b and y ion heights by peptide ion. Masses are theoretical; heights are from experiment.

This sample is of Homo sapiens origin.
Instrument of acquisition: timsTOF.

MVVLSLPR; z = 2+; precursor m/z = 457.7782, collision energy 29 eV
231.116|395 (b2)
330.185|684 (b3)
472.288|389 (y4)
585.372|999 (y5)
684.440|919 (y6)
783.509|253 (y7)

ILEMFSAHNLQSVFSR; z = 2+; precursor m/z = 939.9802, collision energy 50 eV
227.175|999 (b2)
356.218|455 (b3)
409.219|520 (y3)
487.258|359 (b4)
508.288|209 (y4)
595.320|592 (y5)
634.327|311 (b5)
723.378|251 (y6)
792.396|126 (b7)
836.462|197 (y7)
950.505|215 (y8)
1043.498|132 (b9)
1087.564|114 (y9)
1156.582|419 (b10)
1158.601|251 (y10)
1245.633|407 (y11)
1392.702|144 (y12)

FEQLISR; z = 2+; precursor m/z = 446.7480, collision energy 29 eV
262.151|69 (y2)
277.118|124 (b2)
375.235|348 (y3)
405.177|104 (b3)
488.319|157 (y4)
518.261|142 (b4)
616.378|999 (y5)
745.420|264 (y6)